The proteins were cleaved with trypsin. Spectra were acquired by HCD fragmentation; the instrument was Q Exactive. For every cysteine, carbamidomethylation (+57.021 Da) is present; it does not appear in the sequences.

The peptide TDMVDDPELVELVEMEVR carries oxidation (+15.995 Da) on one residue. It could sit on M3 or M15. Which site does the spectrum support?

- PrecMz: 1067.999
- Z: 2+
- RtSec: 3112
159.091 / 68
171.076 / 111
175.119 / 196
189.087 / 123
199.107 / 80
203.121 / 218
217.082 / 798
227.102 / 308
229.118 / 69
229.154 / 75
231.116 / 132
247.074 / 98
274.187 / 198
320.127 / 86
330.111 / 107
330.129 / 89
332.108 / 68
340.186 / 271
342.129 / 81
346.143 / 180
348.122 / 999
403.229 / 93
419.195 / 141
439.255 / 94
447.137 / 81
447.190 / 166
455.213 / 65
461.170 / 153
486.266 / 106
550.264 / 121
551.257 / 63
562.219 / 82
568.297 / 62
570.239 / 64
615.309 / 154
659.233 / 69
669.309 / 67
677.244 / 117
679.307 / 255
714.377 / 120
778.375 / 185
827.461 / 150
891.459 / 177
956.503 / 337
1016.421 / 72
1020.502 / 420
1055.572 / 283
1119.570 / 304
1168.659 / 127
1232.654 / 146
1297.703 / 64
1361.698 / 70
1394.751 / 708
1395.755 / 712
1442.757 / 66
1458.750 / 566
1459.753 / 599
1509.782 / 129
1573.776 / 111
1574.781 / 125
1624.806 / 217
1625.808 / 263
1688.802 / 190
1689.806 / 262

The position is M15, as in TDMVDDPELVELVEM[Oxidation]EVR. There is a fit between b(3) at 348.122, y(8) at 1020.502 and y(12) at 1458.750 and M15, and none between b(3) at 348.122, y(8) at 1020.502 and y(12) at 1458.750 and M3.

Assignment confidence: secure, 99%
What each peak is:
175.119 → y(1)
189.087 → a(2)
199.107 → PE-CO internal
203.121 → MV-CO internal
217.082 → b(2)
227.102 → PE internal
229.118 → VE internal
231.116 → MV internal
247.074 → DM internal
274.187 → y(2)
320.127 → a(3)
330.111 → b(3)-H2O
330.129 → VDD internal
340.186 → PEL internal
342.129 → DPE internal
346.143 → DMV internal
348.122 → b(3)
403.229 → y(3)
419.195 → a(4)
439.255 → PELV internal
447.190 → b(4)
455.213 → DPEL internal
461.170 → DMVD internal
486.266 → y(4)-CH4SO
550.264 → y(4)
562.219 → b(5)
568.297 → PELVE internal
615.309 → y(5)-CH4SO
659.233 → b(6)-H2O
677.244 → b(6)
679.307 → y(5)
714.377 → y(6)-CH4SO
778.375 → y(6)
827.461 → y(7)-CH4SO
891.459 → y(7)
956.503 → y(8)-CH4SO
1016.421 → b(9)
1020.502 → y(8)
1055.572 → y(9)-CH4SO
1119.570 → y(9)
1168.659 → y(10)-CH4SO
1232.654 → y(10)
1297.703 → y(11)-CH4SO
1361.698 → y(11)
1394.751 → y(12)-CH4SO
1395.755 → y(12)-CH4SO isotope
1458.750 → y(12)
1459.753 → y(12) isotope
1509.782 → y(13)-CH4SO
1573.776 → y(13)
1574.781 → y(13) isotope
1624.806 → y(14)-CH4SO
1625.808 → y(14)-CH4SO isotope
1688.802 → y(14)
1689.806 → y(14) isotope